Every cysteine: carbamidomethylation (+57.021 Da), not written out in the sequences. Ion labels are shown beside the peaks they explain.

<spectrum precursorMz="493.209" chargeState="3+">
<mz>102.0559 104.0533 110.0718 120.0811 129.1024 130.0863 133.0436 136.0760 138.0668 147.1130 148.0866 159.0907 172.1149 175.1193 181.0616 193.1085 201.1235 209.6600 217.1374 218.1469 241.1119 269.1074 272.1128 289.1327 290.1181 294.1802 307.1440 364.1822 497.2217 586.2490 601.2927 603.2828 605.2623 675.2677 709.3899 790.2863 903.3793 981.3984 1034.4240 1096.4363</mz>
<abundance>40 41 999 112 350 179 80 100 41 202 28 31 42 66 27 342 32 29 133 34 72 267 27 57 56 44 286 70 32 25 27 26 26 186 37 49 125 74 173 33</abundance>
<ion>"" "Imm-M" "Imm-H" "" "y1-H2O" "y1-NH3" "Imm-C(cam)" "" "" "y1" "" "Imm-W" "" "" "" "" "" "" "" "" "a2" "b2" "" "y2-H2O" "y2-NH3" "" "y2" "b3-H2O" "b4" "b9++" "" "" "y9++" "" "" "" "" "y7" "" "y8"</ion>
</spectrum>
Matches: {"HMIDGRWCDCK": "firm"}
Modifications: only the fixed ones
Chemical formula: C60H92N20O18S3
Calculated monoisotopic mass: 1476.6061 Da
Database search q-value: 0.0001
Protein match: TAR DNA-binding protein 43 (Tardbp, A0A8I6GLU8)
Organism: Rattus norvegicus
Stretches of unproven order: H1-M2, G5-D9

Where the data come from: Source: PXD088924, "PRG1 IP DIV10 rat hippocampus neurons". The specimen is from Rattus norvegicus. Digestion was done with trypsin. Spectrometer: Q Exactive HF-X. Charge deconvolution was applied to those fragments whose charge was readable.